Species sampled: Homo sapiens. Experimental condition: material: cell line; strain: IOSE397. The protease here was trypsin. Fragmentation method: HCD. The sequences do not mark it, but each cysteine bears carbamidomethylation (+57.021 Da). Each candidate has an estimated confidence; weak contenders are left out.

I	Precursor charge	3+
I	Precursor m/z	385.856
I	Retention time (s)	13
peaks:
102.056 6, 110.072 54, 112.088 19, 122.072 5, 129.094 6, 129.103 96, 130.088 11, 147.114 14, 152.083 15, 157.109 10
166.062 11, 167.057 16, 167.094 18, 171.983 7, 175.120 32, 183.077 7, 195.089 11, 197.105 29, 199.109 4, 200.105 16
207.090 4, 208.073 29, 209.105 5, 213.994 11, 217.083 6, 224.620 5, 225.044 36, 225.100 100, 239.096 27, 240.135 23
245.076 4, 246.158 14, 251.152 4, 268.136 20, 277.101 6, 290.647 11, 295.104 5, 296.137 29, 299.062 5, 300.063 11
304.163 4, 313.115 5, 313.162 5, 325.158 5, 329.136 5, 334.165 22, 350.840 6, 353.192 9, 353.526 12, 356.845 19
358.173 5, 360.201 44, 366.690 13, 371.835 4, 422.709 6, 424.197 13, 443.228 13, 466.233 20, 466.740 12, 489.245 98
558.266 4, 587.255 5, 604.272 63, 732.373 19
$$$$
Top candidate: SHAQKN(deam)ENAR
Confidence in the match: almost certain, 99%
Mods: deamidation on N6; Formula: C45H74N18O18; Calculated mass: 1154.5428 Da; Share of listed intensity explained: 58%; Bonds covered: 9 of 9; Taxon: Homo sapiens; Observed mass: 1154.546 Da; Order not shown by the fragments: none
Assignments: 102.06 imm E, 110.07 imm H, 112.09 imm R-NH3, 157.11 y1-H2O, 175.12 y1, 197.11 a2, 200.11 int. AQ, 207.09 b2-H2O, 209.11 int. HA, 225.10 b2, 246.16 y2, 268.14 b5-NH3^2, 296.14 b3, 325.16 b6-H2O^2, 334.17 b6^2, 356.85 y9^3, 358.17 y6-NH3^2, 360.20 y3, 366.69 y6^2, 424.20 b4, 443.23 int. AQKN(deam), 466.23 y8^2, 489.25 y4, 604.27 y5, 732.37 y6